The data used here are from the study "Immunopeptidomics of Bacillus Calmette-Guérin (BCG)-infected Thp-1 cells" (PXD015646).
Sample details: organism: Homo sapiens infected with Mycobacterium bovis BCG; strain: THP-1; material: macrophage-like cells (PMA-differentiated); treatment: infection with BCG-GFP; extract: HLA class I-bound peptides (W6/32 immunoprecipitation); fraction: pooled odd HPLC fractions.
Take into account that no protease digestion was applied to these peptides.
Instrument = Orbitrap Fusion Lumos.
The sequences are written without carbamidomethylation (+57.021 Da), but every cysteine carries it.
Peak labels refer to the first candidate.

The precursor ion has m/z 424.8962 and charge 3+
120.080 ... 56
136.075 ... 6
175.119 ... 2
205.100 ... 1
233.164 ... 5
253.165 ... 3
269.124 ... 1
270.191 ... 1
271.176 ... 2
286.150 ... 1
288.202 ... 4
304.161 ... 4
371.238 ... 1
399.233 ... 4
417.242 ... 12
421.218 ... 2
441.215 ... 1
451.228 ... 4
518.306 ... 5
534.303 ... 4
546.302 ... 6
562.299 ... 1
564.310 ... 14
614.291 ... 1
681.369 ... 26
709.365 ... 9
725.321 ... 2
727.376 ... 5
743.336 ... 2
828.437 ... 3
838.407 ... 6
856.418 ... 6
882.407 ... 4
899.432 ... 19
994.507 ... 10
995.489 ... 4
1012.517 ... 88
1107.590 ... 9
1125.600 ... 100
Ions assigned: {"y8": 1125.60, "y7": 1012.52, "Imm-F": 120.08, "a5": 681.37, "y4": 564.31, "y3": 417.24, "y7-18": 994.51, "y8-18": 1107.59, "b5": 709.37, "b4": 546.30, "y6": 856.42, "y6-18": 838.41, "Imm-Y": 136.08, "a4": 518.31, "a2": 233.16, "y5": 727.38, "y2": 288.20, "y3-18": 399.23, "y7-17": 995.49, "y2-17": 271.18, "internal RE": 286.15, "y2-18": 270.19, "internal LREY": 562.30}
Candidates: {"FLREYFERL": "99%"}
Mods: none
Chemical formula: C61H89N15O15
Share of listed intensity explained: 87%
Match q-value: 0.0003
Protein match: cAMP-dependent protein kinase type I-alpha regulatory subunit (PRKAR1A, P10644)